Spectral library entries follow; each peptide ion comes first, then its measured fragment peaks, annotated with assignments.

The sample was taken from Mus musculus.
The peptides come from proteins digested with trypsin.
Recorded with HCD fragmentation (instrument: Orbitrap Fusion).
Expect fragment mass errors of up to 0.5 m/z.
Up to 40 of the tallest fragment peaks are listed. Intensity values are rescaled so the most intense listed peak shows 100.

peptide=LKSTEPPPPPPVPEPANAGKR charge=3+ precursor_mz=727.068
129.11|27 199.16|12 201.16|10
227.17|20 328.91|10(b6 2+) 357.30|29(y7 2+)
377.40|37(b7 2+) 425.77|44(b8 2+) 426.38|21
470.49|56(y9 2+) 474.49|47(b9 2+) 523.00|28(b10 2+)
559.32|16(b5) 571.46|12(b11 2+) 617.51|15
656.40|13(b6) 662.92|33 665.54|16(y13 2+)
682.46|14 695.09|13 712.18|32
713.48|57(y7) 714.44|39 717.92|14
811.22|25(y16 2+) 826.93|17 842.53|9(y8)
919.15|12 939.54|100(y9) 940.48|56(y9 isotope)
941.57|14 947.56|9(b9) 1135.68|21(y11)
1136.71|16(y11 isotope) 1191.63|13 1232.74|15(y12)
1233.73|14(y12 isotope) 1240.71|25(b12) 1241.70|18(b12 isotope)
1242.67|9
Match probability: 98%